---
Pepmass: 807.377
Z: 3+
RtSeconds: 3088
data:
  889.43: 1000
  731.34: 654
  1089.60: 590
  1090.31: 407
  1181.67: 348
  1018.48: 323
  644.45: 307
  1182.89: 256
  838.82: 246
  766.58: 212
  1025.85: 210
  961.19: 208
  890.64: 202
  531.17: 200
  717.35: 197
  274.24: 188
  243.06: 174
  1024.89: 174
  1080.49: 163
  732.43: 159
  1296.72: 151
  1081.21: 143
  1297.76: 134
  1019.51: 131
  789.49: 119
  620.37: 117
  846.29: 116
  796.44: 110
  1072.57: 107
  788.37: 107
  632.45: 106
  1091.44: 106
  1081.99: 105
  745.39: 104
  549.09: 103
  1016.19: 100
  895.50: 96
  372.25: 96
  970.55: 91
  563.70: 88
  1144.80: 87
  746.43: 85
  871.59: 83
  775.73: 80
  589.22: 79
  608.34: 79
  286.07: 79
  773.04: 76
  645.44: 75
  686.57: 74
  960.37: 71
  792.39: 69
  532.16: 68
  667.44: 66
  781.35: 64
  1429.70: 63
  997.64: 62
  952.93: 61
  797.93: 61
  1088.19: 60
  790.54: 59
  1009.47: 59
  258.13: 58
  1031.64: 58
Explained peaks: b2 243.06, y2 274.24, b3 372.25, y4 531.17, y4 isotope 532.16, b10^2 620.37, b5 632.45, y5 644.45, y5 isotope 645.44, y12^2 or a6 717.35, y6 731.34, y6 isotope 732.43, b6 745.39, b12^2 766.58, y13^2 781.35, y14^2 838.82, y8 889.43, y16^2 960.37, b8-NH3 970.55, b17^2 1009.47, y9 1018.48, y9 isotope 1019.51, y17^2 1024.89, y18-H2O^2 1080.49, y18^2 1089.60, y10 1181.67, y11 1296.72, y11 isotope 1297.76
Peptide matches: {"(+57.02)-GKEEMLNQHDYESASLQEVR": "40%", "GK(+57.02)EEMLNQHDYESASLQEVR": "35%", "anything else": "25%"}
Same sequence; the site is what is uncertain.
Measured neutral mass: 2419.109 Da

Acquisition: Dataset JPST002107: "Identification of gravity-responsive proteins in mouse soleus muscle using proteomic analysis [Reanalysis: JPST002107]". The sample under study is from Mus musculus. Proteolysis: trypsin. Acquired on LTQ Orbitrap Elite with CID. The fragment scans are low resolution (about ±0.5 m/z).